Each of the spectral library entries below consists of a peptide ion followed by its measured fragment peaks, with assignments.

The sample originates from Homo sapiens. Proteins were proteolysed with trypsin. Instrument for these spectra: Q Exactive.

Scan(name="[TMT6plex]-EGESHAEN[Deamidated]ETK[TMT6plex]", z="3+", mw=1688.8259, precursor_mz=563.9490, masses=[110.0713,136.0616,136.0754,152.0566,158.0923,173.0919,175.1190,197.1031,209.1036,215.0660,223.1551,225.0983,230.1702,244.1655,248.1807,290.1456,331.2183,349.7112,359.2118,362.1853,371.1899,376.1827,376.2755,385.1874,416.2346,477.3229,500.2833,517.2828,542.7418,545.2768,588.3572,604.3137,606.3663,614.2974,632.3086,721.3917,741.3732,769.3677,850.4371,921.4728], heights=[100,4,4,4,5,3,15,6,3,6,3,4,29,4,5,4,3,5,8,6,29,4,17,18,6,16,12,12,3,34,5,19,14,17,57,13,4,3,11,8], ion=["immonium H","","","","","","","internal SH-CO","internal HA","","","internal SH","cleaved tag","","","","a(1)","","b(1)","","","b(5)-H2O^2","y(1)","b(5)^2","b(2)","y(2)","","a(3)","b(8)^2","b(3)","y(3)-H2O","a(4)","y(3)","b(4)-H2O","b(4)","y(4)","a(5)","b(5)","y(5)","y(6)"])
Confidence in the match: confident, 99%

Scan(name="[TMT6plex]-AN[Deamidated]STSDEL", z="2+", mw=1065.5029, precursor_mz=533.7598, masses=[110.0710,120.0801,132.1015,136.0753,153.0651,157.0599,158.0917,171.0755,175.1184,183.1124,185.0553,189.0865,197.1277,199.0707,203.0653,211.0083,217.0809,230.1694,232.1400,243.1330,244.0921,245.0758,273.2112,301.2060,315.0966,318.2326,319.2162,344.2484,416.2328,446.2704,485.2533,503.2650,561.2973,576.3174,586.3005,604.3102,672.3297,673.3329,691.3445,806.3698], heights=[7,6,27,33,5,4,8,5,20,6,9,5,17,5,8,5,10,35,6,19,5,15,15,24,5,7,10,9,100,9,15,30,8,5,9,10,6,7,5,31], ion=["","","y(1)","","","","","internal ST-H2O","","","internal N[Deamidated]S-H2O","internal ST","","","internal N[Deamidated]S","","internal DE-CO","cleaved tag","","y(2)-H2O","","internal DE","a(1)","b(1)","","","","","b(2)","","b(3)-H2O","b(3)","","a(4)","b(4)-H2O","b(4)","","b(5)-H2O","b(5)","b(6)"])
Confidence in the match: confident, 99%

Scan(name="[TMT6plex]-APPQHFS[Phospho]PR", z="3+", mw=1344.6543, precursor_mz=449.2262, masses=[110.0711,112.0867,115.0864,120.0805,158.0921,167.0809,173.1494,175.1186,185.6358,186.1525,195.0760,199.6332,212.1387,230.1696,248.1801,255.1444,272.1710,273.2113,285.1339,287.1911,301.2065,323.1700,331.2168,336.1449,341.1921,376.2740,386.2589,388.7366,398.2589,400.2536,409.2577,473.3279,488.2602,512.3392,545.3134,595.3747,623.3692,625.3177,643.3303,736.3508], heights=[61,9,6,5,6,5,10,28,9,7,5,12,6,69,12,9,34,10,9,5,100,7,9,6,6,11,9,5,19,5,16,12,24,5,6,9,22,11,5,5], ion=["immonium H","immonium R-NH3","","immonium F","y(1)-NH3","","","y(1)","","","","","","cleaved tag","","y(2)-NH3","y(2)","a(1)","internal HF","","b(1)","internal PPQ","","","y(3)-H3PO4","","","","b(2)","","","","y(4)-H3PO4","","","a(4)","b(4)","y(5)-H3PO4","",""])
Confidence in the match: confident, 99%

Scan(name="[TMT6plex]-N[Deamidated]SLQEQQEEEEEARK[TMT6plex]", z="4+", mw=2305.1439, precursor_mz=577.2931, masses=[120.0803,136.0752,147.0761,171.0757,175.1184,195.0759,213.0866,230.1695,240.0971,241.0812,248.1798,259.0921,273.2116,302.2093,312.1547,345.1962,351.1293,376.2748,404.2346,414.2182,429.2613,432.2280,477.2640,495.7729,505.3180,517.3165,545.3120,551.2903,560.2935,562.3380,571.3456,615.8124,624.8156,645.3776,673.3698,679.8403,680.3317,688.8435,744.3615,802.4109], heights=[18,13,16,13,33,15,25,63,36,30,12,15,12,24,13,67,11,46,11,13,20,100,14,17,11,27,82,11,31,20,21,11,35,11,55,12,27,18,11,17], ion=["","","","","","","","cleaved tag","","internal EE-H2O","","internal EE","","y(3)^2","","b(1)","","y(1)","a(2)","b(2)-H2O","","b(2)","","y(6)^2","","a(3)","b(3)","y(7)-H2O^2","y(7)^2","","","y(8)-H2O^2","y(8)^2","a(4)","b(4)","y(9)-H2O^2","y(9)-NH3^2","y(9)^2","y(10)-NH3^2","b(5)"])
Confidence in the match: confident, 99%